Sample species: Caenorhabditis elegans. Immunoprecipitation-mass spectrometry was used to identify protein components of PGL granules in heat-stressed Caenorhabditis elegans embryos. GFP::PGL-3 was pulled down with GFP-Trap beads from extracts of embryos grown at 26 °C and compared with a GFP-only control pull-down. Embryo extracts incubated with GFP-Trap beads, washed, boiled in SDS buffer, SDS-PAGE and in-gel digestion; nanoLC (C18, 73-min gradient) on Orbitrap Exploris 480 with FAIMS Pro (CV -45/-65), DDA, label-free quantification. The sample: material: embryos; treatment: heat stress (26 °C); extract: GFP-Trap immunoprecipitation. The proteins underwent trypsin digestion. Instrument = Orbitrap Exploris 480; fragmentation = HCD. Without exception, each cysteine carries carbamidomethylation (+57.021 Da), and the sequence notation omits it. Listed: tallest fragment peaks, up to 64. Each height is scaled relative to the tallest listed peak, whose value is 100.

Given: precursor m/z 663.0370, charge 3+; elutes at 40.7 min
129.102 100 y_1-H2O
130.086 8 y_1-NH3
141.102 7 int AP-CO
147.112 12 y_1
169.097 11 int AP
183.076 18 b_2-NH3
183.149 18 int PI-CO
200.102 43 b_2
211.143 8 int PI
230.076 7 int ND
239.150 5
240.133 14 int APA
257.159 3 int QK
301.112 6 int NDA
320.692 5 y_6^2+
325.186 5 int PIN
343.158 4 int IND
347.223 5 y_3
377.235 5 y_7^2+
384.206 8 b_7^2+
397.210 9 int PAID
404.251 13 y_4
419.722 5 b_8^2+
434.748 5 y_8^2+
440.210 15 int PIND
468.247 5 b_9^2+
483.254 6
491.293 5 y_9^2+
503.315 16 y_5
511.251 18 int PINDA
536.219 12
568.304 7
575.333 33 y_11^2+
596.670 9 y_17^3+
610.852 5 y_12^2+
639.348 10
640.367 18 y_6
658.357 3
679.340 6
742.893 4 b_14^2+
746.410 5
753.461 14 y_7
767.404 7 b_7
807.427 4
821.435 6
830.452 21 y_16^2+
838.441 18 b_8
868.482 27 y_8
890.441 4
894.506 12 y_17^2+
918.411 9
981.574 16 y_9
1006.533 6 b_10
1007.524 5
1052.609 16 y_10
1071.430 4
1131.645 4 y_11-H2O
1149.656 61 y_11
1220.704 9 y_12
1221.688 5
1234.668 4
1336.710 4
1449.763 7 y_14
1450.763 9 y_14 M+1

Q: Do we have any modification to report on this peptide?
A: No, none.

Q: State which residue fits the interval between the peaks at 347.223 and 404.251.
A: The difference is 57.028, which corresponds to glycine (G), residue mass 57.021.

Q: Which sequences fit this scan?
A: AQKPINDAPAIDLHVGSIK
Estimated confidence: 99%